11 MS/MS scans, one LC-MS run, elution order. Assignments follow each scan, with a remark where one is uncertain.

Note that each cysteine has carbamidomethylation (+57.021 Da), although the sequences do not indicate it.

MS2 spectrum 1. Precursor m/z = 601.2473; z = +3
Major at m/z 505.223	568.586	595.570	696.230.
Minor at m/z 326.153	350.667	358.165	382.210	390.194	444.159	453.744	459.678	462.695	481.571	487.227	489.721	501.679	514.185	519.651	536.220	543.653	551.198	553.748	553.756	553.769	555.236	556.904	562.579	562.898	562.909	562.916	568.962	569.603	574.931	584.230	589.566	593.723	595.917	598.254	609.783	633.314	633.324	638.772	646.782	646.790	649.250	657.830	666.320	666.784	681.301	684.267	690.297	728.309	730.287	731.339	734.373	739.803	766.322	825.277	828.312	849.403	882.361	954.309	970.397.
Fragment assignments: 390.19 y4; 505.22 y5 +N[Deamidated]; 633.32 y6 +K; 734.37 y7 +T; 553.75 y10++ +EEN; 646.78 y12++ +GE; 730.29 y13++ +S[Phospho]; 696.23 b6; 825.28 b7 +E; 954.31 b8 +E; 649.25 b11++ +NTK; 828.31 b15++; 681.30 y13-H3PO4++; 598.25 b6-H3PO4; 970.40 b9-H3PO4; 536.22 b10-H3PO4++; 568.59 precursor-H3PO4+++; 595.57 precursor-NH3+++
Suggested sequence: RADS[Phospho]GEEENTKN[Deamidated]GGEK (confidence 0.75); or another sequence or form (confidence 0.25)

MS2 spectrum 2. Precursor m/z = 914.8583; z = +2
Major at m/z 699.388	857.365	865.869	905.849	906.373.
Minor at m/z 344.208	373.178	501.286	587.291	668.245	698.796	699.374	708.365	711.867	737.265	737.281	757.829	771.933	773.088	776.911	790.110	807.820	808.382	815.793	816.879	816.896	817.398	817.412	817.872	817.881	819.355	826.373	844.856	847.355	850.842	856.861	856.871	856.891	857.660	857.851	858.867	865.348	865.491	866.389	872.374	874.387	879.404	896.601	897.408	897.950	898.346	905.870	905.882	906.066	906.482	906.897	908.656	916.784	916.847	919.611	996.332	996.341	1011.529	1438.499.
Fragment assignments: 501.29 y5; 699.37 y7 +PT; 866.39 y8 +S[Phospho]; 373.18 b3 +ESR; 668.25 b5 +S[Phospho]Q; 1438.50 y12-H2O; 757.83 y13-H3PO4++; 737.27 b6-H3PO4; 865.35 b7-H3PO4; 865.87 precursor-H3PO4++; 905.85 precursor-H2O++
Suggested sequence: ESRS[Phospho]QS[Phospho]KS[Phospho]PTGTPAR (confidence 0.55); or ES[Phospho]RSQS[Phospho]KS[Phospho]PTGTPAR (confidence 0.25); or another sequence or form (confidence 0.20)

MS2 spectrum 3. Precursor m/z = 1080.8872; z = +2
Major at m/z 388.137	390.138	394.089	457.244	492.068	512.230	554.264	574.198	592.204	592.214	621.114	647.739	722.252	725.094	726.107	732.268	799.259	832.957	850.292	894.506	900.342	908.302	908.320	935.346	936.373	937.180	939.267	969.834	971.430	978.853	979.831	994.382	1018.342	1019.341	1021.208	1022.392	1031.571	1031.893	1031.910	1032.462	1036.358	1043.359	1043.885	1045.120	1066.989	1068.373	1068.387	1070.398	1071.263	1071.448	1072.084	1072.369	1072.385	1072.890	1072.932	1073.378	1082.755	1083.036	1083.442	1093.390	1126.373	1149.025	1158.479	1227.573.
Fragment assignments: 592.21 y5; 850.29 y7 +EE; 1036.36 y9 +EG; 1093.39 y10 +G; 457.24 b4; 1068.39 b9; 978.85 b17++; 1043.36 b18++ +E; 574.20 y5-H2O; 1018.34 y9-H2O; 647.74 b12-NH3++; 969.83 b17-H2O++; 994.38 b18-H3PO4++; 1031.89 precursor-H3PO4++; 1072.37 precursor-NH3++; 388.14 int EEE; 1019.34 y9-H2O M+1
Suggested sequence: KAEQGS[Phospho]EEEGEGEEEEEEG (confidence 0.80); or another sequence or form (confidence 0.20)

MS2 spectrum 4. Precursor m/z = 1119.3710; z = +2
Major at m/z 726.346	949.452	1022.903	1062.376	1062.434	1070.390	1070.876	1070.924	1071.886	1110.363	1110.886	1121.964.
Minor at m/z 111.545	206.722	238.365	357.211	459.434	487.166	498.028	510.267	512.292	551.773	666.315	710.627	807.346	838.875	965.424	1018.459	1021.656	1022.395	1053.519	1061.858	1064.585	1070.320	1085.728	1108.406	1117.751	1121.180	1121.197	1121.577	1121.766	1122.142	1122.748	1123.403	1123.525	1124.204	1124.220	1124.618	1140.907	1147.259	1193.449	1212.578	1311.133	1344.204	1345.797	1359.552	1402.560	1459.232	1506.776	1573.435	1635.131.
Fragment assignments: none made
Suggested sequence: no confident match

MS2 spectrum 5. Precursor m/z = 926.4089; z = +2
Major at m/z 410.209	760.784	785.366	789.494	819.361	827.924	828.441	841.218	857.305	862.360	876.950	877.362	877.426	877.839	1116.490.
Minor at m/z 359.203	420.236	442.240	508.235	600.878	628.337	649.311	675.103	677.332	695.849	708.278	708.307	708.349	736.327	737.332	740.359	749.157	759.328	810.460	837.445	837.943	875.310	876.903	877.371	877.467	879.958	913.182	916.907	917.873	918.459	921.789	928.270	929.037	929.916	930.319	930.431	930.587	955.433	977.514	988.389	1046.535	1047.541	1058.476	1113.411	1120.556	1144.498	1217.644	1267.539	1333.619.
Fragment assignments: 359.20 y3 +PSR; 708.31 y6 +PAT[Phospho]; 875.31 y7 +S[Phospho]; 988.39 y8 +L; 1116.49 y9 +K; 862.36 y14++; 736.33 b6; 977.51 b8 +KL; 1144.50 b9 +S[Phospho]; 442.24 y4-H3PO4; 1046.54 b9-H3PO4; 877.43 precursor-H3PO4++
Suggested sequence: KTES[Phospho]PIKLS[Phospho]PAT[Phospho]PSR (confidence 0.70); or KT[Phospho]ESPIKLS[Phospho]PAT[Phospho]PSR (confidence 0.25)
Species: Homo sapiens

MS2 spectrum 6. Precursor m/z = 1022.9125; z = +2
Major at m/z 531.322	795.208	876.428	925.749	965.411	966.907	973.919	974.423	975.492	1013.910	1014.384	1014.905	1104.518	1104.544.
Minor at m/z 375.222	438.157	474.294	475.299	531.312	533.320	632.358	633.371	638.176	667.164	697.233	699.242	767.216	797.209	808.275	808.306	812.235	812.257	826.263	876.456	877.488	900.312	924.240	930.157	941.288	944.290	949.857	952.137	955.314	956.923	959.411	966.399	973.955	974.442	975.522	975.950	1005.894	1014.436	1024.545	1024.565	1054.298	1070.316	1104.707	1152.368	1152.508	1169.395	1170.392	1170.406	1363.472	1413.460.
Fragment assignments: 375.22 y3 +EVK; 474.29 y4 +V; 531.31 y5 +G; 632.36 y6 +T; 876.43 y8 +DE; 975.49 y9 +V; 1104.54 y10 +E; 812.24 b6; 941.29 b7 +E; 1070.32 b8 +E; 1169.40 b9 +V; 1413.46 b11 +DE; 949.86 y16-H2O++; 795.21 b6-NH3; 924.24 b7-NH3; 1152.37 b9-NH3; 973.92 precursor-H3PO4++; 1013.91 precursor-H2O++; 1014.38 precursor-NH3++; 974.42 precursor-H3PO4++ M+1; 1170.39 b9 M+1; 1170.41 b9 M+1
Suggested sequence: QEES[Phospho]EEEEVDETGVEVK (confidence 0.99)
Formula: C79H126N19O42P; Intensity explained: 48%; Cleavages seen: 8 of 16; Peptide ends: one end was not made by the enzyme

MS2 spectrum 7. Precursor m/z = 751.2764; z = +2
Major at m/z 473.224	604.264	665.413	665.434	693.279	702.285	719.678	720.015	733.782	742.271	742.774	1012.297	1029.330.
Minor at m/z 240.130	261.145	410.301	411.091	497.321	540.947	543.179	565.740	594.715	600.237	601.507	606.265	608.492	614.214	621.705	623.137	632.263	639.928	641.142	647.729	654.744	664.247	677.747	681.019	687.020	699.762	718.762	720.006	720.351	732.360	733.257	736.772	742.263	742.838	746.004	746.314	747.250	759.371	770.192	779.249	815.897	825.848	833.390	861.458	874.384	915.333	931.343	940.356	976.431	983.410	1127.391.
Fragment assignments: 261.15 y2 +LE; 473.22 y4 +PD; 604.26 y5 +M; 732.36 y6 +K; 976.43 y8 +DE; 411.09 b3 +QDS[Phospho]; 641.14 b5 +DD; 770.19 b6 +E; 1029.33 b8 +KM; 677.75 b11++ +PDL; 623.14 b5-H2O; 931.34 b8-H3PO4; 1012.30 b8-NH3; 702.29 precursor-H3PO4++; 742.27 precursor-H2O++
Suggested sequence: QDS[Phospho]DDEKMPDLE (confidence 0.99)
Formula: C56H89N14O30PS; Intensity explained: 28%; Cleavages seen: 8 of 11; Species: Homo sapiens; Peptide ends: one end was not made by the enzyme

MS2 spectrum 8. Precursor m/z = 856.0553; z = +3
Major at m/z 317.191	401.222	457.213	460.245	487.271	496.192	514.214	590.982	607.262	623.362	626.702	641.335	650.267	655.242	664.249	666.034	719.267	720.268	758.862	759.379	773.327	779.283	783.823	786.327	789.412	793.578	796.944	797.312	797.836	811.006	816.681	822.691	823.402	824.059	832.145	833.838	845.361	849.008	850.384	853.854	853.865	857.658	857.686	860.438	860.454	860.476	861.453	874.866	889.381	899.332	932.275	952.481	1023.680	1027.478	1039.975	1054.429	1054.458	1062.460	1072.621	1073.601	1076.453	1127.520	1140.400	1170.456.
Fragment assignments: 460.25 y4; 789.41 y7 +SEL; 860.45 y8 +A; 487.27 y9++ +L; 1072.62 y10 +V; 514.21 b5; 655.24 b11++; 719.27 b12++ +Q; 797.31 b14++ +GV; 853.85 b15++ +L; 889.38 b16++ +A; 845.36 b15-NH3++; 823.40 precursor-H3PO4+++; 850.38 precursor-NH3+++; 861.45 y8 M+1
Suggested sequence: PSEEAPKCS[Phospho]QDQGVLASELAQNK (confidence 0.85); or another sequence or form (confidence 0.15)
Formula: C102H169N30O43PS; Intensity explained: 28%; Cleavages seen: 8 of 22; Species: Homo sapiens

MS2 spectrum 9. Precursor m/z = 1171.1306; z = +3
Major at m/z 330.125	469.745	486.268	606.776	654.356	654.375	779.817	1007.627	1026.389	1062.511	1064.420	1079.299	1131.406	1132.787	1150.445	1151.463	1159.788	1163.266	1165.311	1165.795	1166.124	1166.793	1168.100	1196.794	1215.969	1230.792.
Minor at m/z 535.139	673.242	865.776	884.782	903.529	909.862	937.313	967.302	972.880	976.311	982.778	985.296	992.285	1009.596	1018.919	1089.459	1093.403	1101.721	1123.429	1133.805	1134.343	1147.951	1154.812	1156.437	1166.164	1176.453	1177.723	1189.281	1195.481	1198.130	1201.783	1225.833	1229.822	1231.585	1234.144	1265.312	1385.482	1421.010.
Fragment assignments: 486.27 y6; 654.36 y8 +PA; 606.78 y14++; 972.88 y20++; 1150.45 y23++ +PEE; 330.13 b3 +EAE; 1064.42 b9; 1093.40 y22-NH3++
Suggested sequence: EAELES[Phospho]PEVM[Oxidation]PEEEDEDDEDGGEEAPAPGGAGK picked at isotope +1 (confidence 0.55); or another sequence or form (confidence 0.45)

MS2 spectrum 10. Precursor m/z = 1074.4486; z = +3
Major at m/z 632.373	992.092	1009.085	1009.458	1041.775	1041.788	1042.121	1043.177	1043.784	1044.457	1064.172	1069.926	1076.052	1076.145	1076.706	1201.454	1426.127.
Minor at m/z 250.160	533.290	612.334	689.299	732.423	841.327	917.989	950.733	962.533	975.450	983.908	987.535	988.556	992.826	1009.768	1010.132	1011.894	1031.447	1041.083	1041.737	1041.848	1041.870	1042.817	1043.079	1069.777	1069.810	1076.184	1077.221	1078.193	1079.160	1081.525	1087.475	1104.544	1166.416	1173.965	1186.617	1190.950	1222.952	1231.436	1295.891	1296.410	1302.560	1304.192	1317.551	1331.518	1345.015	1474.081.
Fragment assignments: 533.29 y4; 632.37 y5 +V; 1104.54 y9; 1222.95 y20++; 1345.02 b23++; 1474.08 b25++ +EE; 1173.97 y20-H3PO4++; 1041.79 precursor-H3PO4+++; 1042.12 precursor-H3PO4+++ M+1
Suggested sequence: YLVDGTKPNAGS[Phospho]EEIS[Phospho]S[Phospho]EDDELVEEKK (confidence 0.50); or another sequence or form (confidence 0.50)

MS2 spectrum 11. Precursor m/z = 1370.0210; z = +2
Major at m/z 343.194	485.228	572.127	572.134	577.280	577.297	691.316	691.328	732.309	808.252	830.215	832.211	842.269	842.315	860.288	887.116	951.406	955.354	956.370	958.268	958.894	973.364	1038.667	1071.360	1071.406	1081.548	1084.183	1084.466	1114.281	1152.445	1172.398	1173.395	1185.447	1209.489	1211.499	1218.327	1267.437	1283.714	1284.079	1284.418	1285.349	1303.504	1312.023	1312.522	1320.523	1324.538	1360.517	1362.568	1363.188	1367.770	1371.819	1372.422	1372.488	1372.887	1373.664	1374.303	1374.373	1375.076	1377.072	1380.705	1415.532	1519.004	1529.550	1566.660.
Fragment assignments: 577.28 y4; 691.32 y5 +N; 951.41 y7 +ME; 1209.49 y9 +EE; 1324.54 y10 +D; 1566.66 y12 +EL; 572.13 b5; 830.22 b7 +EE; 958.27 b8 +Q; 1071.36 b9 +L; 1172.40 b10 +T; 1529.55 b13 +ELD; 860.29 b8-H3PO4; 973.36 b9-H3PO4; 1284.42 b11-NH3; 1320.52 precursor-H3PO4++; 1360.52 precursor-H2O++; 1173.40 b10 M+1
Suggested sequence: S[Phospho]SSDDEEQLTELDEEMENEICR picked at isotope +1 (confidence 0.70); or SSS[Phospho]DDEEQLTELDEEMENEICR picked at isotope +1 (confidence 0.10); or SS[Phospho]SDDEEQLTELDEEMENEICR picked at isotope +1 (confidence 0.10); or another sequence or form (confidence 0.10)
Species: Homo sapiens

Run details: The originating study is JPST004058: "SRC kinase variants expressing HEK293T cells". The sample comes from Homo sapiens. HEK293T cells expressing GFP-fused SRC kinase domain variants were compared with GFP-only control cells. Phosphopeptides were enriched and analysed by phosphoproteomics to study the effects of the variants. Conditions of this sample: strain: HEK293T; material: cell lysate; extract: TiO2 phosphopeptide enrichment; genotype: GFP only (control). Proteolysis: trypsin.